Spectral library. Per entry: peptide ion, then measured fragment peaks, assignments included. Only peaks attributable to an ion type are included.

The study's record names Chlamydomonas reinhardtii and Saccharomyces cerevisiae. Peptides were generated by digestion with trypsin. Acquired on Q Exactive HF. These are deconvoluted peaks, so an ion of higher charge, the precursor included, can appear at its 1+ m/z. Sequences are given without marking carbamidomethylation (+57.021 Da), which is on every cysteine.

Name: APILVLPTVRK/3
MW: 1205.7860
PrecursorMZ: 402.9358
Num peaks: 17
84.081 22 immonium K-NH3
86.097 97 immonium L/I
129.102 43 y1-H2O
130.087 12 y1-NH3
141.102 15 a2
147.113 23 y1
169.098 11 b2
282.182 7 b3
324.229 25 PIL internal
326.244 6 ILV internal
423.297 14 PILV internal
454.275 7 PTVR internal
503.330 23 y4
582.372 9 y5-H2O
600.382 100 y5
713.465 10 y6
812.535 12 y7
Probability: 99%

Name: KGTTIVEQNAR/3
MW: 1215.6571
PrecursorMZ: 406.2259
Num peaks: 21
86.097 100 immonium L/I
87.056 16 immonium N
101.071 13 immonium Q
102.055 40 immonium E
112.087 14 immonium R-NH3
158.093 11 y1-NH3
175.119 75 y1
186.125 13 b2
246.156 10 y2
360.198 25 y3
370.208 13 b4-H2O
388.220 10 b4
471.232 15 y4-NH3
483.288 11 b5-H2O
488.258 47 y4
501.304 46 b5
516.284 11 y9^2+
599.290 12 y5-H2O
600.279 13 y5-NH3
617.302 71 y5
716.364 17 y6
Probability: 99%